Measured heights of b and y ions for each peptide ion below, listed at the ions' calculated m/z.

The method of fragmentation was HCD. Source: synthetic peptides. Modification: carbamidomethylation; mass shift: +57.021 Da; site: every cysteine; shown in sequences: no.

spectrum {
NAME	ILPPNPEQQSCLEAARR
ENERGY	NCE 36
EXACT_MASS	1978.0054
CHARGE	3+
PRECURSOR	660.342
Ion m/z	int	annotation
175.119	140	y1
227.175	90	b2
237.151	40	y4²⁺
473.294	40	y4
481.745	50	y8²⁺
545.775	50	y9²⁺
602.337	20	y5
609.804	160	y10²⁺
674.325	60	y11²⁺
722.852	1000	y12²⁺
779.873	300	y13²⁺
828.400	750	y14²⁺
876.926	450	y15²⁺
}

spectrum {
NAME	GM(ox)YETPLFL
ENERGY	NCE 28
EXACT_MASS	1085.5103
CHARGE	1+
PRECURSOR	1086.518
Ion m/z	int	annotation
205.064	110	b2
279.170	260	y2
368.127	110	b3
392.254	40	y3
489.307	1000	y4
497.170	90	b4
590.355	220	y5
598.218	170	b5
695.271	20	b6
808.355	140	b7
955.423	160	b8
}

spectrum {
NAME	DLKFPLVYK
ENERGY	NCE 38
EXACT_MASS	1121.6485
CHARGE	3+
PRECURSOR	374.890
Ion m/z	int	annotation
147.113	840	y1
229.118	80	b2
310.176	890	y2
357.213	180	b3
409.245	240	y3
504.282	1000	b4
522.329	70	y4
601.334	80	b5
619.381	50	y5
714.419	10	b6
766.450	10	y6
}

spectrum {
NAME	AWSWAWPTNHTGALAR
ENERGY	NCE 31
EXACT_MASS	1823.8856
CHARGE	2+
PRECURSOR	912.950
Ion m/z	int	annotation
175.119	30	y1
246.156	10	y2
258.124	140	b2
345.156	170	b3
487.299	40	y5
519.278	140	y10²⁺
531.235	40	b4
588.346	50	y6
602.272	70	b5
612.318	80	y11²⁺
647.836	10	y12²⁺
725.405	50	y7
740.876	30	y13²⁺
784.392	10	y14²⁺
788.352	30	b6
839.448	30	y8
940.496	60	y9
1037.549	1000	y10
1223.628	260	y11
1294.665	180	y12
1480.744	30	y13
1567.776	50	y14
}

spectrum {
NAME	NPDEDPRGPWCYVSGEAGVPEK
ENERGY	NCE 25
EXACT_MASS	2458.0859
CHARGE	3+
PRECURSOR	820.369
Ion m/z	int	annotation
147.113	60	y1
212.103	160	b2
373.208	630	y3
456.173	40	b4
529.298	60	y5
571.199	340	b5
729.378	70	y7
744.304	210	b12²⁺
786.399	270	y8
793.838	270	b13²⁺
837.354	80	b14²⁺
873.431	820	y9
930.386	50	b16²⁺
944.954	1000	y17²⁺
972.500	300	y10
1002.468	190	y18²⁺
1043.950	200	b19²⁺
1066.989	230	y19²⁺
1124.502	190	y20²⁺
1135.563	80	y11
}